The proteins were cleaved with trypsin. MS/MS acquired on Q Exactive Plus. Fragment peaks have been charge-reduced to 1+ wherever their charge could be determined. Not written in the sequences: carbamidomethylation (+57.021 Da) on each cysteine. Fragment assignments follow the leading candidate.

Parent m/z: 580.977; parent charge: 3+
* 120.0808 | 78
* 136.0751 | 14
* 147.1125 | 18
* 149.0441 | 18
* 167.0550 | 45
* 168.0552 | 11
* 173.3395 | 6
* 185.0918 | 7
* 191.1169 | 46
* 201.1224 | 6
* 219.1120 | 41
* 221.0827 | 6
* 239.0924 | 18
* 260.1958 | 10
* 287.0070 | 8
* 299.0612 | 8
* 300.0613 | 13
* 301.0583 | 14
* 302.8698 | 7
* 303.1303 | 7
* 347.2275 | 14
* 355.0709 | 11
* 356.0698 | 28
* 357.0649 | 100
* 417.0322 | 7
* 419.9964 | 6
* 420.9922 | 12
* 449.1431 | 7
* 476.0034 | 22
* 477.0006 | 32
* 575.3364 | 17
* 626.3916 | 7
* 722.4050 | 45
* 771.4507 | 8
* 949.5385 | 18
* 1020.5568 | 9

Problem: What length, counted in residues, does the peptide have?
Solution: Number of residues: 16.

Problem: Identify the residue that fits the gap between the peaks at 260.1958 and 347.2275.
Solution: With a residue mass of 87.0320, serine (S) matches the gap of 87.0317.

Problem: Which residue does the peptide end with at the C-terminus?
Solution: That is lysine (K).

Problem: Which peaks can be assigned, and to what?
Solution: 147.1125 [y1], 260.1958 [y2], 347.2275 [y3], 575.3364 [y5], 722.4050 [y6], 949.5385 [y8], 219.1120 [b2], 191.1169 [a2], 201.1224 [internal IS], 303.1303 [internal SNT], 120.0808 [F immonium]

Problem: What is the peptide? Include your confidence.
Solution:
- AFVSNTTANLFDISLK | confident, 99%

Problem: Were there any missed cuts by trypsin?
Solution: None.

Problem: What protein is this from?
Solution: DUF4294 domain-containing protein (SAMN05444388_1212, A0A1M5VXC2), residues 157 to 172; the same sequence is also encoded elsewhere (other genes: 1).